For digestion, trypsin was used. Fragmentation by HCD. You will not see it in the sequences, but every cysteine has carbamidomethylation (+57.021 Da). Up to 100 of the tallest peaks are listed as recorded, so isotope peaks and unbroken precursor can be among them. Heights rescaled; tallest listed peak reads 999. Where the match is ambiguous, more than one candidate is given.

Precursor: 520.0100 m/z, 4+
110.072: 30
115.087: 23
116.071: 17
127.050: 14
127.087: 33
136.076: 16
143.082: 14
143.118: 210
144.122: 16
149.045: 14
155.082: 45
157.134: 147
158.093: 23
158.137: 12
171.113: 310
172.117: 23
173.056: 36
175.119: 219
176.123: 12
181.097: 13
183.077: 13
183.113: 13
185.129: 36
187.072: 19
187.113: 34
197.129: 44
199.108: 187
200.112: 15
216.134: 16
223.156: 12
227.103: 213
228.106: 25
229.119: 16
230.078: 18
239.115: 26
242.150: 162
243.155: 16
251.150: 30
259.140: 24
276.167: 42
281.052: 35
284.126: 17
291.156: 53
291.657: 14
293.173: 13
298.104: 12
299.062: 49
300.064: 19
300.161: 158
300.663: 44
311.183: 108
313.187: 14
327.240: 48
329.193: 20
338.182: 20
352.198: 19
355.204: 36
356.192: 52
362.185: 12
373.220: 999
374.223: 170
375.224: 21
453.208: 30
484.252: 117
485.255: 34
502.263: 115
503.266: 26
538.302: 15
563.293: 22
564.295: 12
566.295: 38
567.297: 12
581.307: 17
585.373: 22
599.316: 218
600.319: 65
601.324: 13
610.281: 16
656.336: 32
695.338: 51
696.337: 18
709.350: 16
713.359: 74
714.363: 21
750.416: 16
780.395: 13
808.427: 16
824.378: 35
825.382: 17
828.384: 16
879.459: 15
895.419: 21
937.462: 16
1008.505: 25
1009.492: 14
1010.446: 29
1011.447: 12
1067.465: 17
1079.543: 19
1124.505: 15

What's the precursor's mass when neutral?
2076.011 Da, obtained as 4 × (m/z − 1.00728).

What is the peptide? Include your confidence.
VAAIDVTHLEEADGGPEPTR
Assignment confidence: 0.99
Also possible: n/a

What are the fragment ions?
175.119 y1+, 276.167 y2+, 373.220 y3+, 187.113 y3++, 502.263 y4+, 599.316 y5+, 300.161 y5++, 656.336 y6+, 713.359 y7+, 828.384 y8+, 171.113 b2+, 242.150 b3+, 158.093 y1-NH3+, 259.140 y2-NH3+, 356.192 y3-NH3+, 484.252 y4-H2O+, 581.307 y5-H2O+, 291.156 y5-H2O++, 143.118 a2+, 115.087 internal AA-CO, 127.087 internal GP-CO, 143.082 internal AA, 155.082 internal GP, 157.134 internal AI-CO, 173.056 internal DG, 181.097 internal PT-H2O, 185.129 internal AI, 187.072 internal AD, 199.108 internal PT, 223.156 internal HL-CO, 227.103 internal PE, 229.119 internal ID, 230.078 internal DGG, 239.115 internal TH, 251.150 internal HL, 284.126 internal GPE, 338.182 internal VTH, 352.198 internal THL, 453.208 internal DVTH, 110.072 Imm-H, 144.122 a2+ isotope, 158.137 internal AI-CO isotope, 172.117 b2+ isotope, 176.123 y1+ isotope, 200.112 internal PT isotope, 228.106 internal PE isotope, 243.155 b3+ isotope, 291.657 y5-H2O++ isotope, 300.663 y5++ isotope, 374.223 y3+ isotope, 375.224 y3+ 2nd isotope, 485.255 y4-H2O+ isotope, 503.266 y4+ isotope, 600.319 y5+ isotope, 601.324 y5+ 2nd isotope, 714.363 y7+ isotope